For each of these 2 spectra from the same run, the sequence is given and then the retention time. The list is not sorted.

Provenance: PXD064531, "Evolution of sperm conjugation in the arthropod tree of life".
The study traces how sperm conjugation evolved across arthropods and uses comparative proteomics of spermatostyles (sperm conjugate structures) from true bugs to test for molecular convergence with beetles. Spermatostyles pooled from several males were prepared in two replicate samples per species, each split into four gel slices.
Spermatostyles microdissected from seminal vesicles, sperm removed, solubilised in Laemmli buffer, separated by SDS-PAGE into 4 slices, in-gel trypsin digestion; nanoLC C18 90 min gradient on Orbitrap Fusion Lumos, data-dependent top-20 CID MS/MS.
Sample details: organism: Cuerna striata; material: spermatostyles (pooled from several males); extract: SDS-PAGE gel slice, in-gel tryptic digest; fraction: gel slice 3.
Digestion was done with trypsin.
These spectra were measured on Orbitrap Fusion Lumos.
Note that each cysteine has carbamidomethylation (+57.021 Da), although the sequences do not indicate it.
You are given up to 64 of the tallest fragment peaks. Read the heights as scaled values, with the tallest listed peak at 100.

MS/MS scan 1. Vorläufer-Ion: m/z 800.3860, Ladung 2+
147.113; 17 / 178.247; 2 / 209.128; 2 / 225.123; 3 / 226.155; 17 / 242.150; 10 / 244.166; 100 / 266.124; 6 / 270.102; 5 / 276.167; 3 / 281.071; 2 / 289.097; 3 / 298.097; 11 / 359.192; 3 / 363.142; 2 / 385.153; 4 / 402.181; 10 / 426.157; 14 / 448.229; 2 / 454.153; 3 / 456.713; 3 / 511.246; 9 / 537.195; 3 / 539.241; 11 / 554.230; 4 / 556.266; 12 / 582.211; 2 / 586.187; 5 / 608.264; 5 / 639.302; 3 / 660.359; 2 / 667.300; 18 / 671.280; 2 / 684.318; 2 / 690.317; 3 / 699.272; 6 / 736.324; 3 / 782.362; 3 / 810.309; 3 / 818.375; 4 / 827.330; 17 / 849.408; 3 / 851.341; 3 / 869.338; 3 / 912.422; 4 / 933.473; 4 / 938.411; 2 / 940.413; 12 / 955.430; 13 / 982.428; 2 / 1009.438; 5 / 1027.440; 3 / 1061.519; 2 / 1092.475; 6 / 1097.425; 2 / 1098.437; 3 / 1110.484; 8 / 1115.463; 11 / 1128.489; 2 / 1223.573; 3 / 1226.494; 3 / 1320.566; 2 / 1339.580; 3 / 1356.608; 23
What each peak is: 147.113: y1 +K, 244.166: y2 +P, 359.192: y3 +D, 660.359: y6 +STI, 933.473: y8 +CL, 1061.519: y9 +Q, 242.150: b2 +LQ, 402.181: b3 +C, 539.241: b4 +H, 667.300: b5 +Q, 827.330: b6 +C, 940.413: b7 +L, 1027.440: b8 +S, 1128.489: b9 +T, 1356.608: b11 +ID, 226.155: y2-H2O, 225.123: b2-NH3, 385.153: b3-NH3, 810.309: b6-NH3, 1009.438: b8-H2O, 1110.484: b9-H2O, 1223.573: b10-H2O, 1339.580: b11-NH3, 511.246: a4, 639.302: a5, 912.422: a7, 266.124: int HQ, 270.102: int CH-CO, 289.097: int QC, 298.097: int CH, 426.157: int QCH, 586.187: int CHQC
Potential peptides:
- LQCHQCLSTIDPK | 0.99
Recorded at 43.5 min

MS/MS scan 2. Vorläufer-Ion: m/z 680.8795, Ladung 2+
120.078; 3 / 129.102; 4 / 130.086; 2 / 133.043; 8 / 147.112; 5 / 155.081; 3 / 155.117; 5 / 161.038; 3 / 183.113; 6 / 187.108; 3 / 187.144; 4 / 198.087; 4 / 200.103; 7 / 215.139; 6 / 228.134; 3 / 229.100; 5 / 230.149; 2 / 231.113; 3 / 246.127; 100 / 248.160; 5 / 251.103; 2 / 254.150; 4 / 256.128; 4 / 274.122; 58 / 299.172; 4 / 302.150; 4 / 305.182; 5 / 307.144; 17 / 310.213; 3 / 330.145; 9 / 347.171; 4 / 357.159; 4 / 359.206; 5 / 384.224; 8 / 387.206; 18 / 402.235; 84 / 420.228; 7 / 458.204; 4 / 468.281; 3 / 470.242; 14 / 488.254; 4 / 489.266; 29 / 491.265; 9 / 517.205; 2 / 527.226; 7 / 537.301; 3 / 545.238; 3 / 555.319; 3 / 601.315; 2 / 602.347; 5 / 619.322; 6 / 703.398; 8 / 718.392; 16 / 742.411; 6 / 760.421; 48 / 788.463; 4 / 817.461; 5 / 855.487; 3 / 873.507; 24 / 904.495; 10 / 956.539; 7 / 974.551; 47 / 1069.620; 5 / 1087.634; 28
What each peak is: 147.112: y1 +K, 248.160: y2 +T, 305.182: y3 +G, 402.235: y4 +P, 489.266: y5 +S, 602.347: y6 +L, 703.398: y7 +T, 760.421: y8 +G, 873.507: y9 +L, 974.551: y10 +T, 1087.634: y11 +I, 274.122: b2 +CL, 387.206: b3 +I, 488.254: b4 +T, 129.102: y1-H2O, 130.086: y1-NH3, 230.149: y2-H2O, 384.224: y4-H2O, 742.411: y8-H2O, 855.487: y9-H2O, 956.539: y10-H2O, 1069.620: y11-H2O, 470.242: b4-H2O, 133.043: a1, 246.127: a2, 155.081: int PG, 187.144: int IT-CO, 215.139: int IT, 256.128: int PGT
Potential peptides:
- CLITLGTLSPGTK | 0.99
Recorded at 80.4 min